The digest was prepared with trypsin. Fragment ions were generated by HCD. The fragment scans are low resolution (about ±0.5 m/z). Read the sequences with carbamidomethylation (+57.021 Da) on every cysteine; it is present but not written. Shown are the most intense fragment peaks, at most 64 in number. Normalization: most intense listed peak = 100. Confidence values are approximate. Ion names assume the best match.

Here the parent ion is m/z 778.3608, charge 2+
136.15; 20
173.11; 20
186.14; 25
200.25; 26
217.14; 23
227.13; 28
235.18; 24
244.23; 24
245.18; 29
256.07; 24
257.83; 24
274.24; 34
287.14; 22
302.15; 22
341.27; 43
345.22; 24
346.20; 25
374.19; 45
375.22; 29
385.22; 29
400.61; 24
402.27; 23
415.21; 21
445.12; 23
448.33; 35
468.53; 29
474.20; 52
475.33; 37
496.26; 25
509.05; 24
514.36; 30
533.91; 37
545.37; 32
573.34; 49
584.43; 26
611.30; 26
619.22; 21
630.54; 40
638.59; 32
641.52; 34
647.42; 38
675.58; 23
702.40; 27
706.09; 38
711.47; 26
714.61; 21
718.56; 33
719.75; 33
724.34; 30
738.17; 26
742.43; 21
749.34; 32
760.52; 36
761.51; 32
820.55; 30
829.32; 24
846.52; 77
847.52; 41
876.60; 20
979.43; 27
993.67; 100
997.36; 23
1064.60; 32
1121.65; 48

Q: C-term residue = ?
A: R (arginine).

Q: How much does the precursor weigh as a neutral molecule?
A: First m/z − 1.00728, then × 2: 1554.707 Da.

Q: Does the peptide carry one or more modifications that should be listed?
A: No.

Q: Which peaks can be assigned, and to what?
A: 173.11 b2; 302.15 b3-H2O; 374.19 y3; 545.37 b6-H2O; 718.56 y6; 820.55 b9-H2O; 846.52 y8; 847.52 y8 13C; 993.67 y9; 1064.60 y10; 1121.65 y11

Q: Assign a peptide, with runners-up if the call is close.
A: ATFDGAFGAQDTAQR
Probability correct: 0.99

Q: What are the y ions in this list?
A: y3, y6, y8, y9, y10 and y11.

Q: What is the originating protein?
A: Nitroreductase (DR_1968, Q9RT01), residues 124 to 138.

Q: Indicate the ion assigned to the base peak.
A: m/z 993.67 is y9: the last 9 residues (FGAQDTAQR), charge 1+.